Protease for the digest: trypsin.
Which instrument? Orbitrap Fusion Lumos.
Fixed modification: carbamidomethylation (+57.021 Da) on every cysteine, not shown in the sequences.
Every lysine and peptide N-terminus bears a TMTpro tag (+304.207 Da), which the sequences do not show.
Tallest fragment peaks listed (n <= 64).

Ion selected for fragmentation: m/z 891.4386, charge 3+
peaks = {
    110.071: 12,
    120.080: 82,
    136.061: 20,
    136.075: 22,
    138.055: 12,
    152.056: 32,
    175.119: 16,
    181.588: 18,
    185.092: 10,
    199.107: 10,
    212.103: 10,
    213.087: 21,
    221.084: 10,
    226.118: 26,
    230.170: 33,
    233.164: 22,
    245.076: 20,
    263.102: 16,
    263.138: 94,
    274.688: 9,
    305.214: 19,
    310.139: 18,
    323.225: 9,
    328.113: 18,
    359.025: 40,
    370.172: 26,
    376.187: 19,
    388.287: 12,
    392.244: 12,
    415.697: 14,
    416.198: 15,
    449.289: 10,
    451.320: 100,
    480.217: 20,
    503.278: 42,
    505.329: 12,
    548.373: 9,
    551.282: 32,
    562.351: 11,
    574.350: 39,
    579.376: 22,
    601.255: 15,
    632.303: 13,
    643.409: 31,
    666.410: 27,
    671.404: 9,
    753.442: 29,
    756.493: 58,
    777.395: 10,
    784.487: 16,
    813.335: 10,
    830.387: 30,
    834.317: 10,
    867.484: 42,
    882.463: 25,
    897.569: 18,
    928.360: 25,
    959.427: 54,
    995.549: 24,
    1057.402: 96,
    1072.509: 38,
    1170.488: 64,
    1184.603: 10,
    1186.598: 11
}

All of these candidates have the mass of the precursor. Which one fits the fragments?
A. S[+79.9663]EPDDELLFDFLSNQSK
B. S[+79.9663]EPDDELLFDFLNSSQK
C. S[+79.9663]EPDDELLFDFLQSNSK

B

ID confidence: 99%
Peak identities: 451.320 = y1, 1057.402 = b6, 120.080 = imm F, 1170.488 = b7, 959.427 = b6-98, 867.484 = y5, 503.278 = b2-98, 1072.509 = b7-98, 830.387 = b5-98, 753.442 = y4, 666.410 = y3, 928.360 = b5, 579.376 = y2, 213.087 = internal-PD, 245.076 = internal-DE, 376.187 = internal-LFD, 305.214 = tag ion, 328.113 = internal-PDD, 263.102 = internal-FD, 601.255 = b2, 562.351 = y2-17, 185.092 = internal-PD-28, 813.335 = b4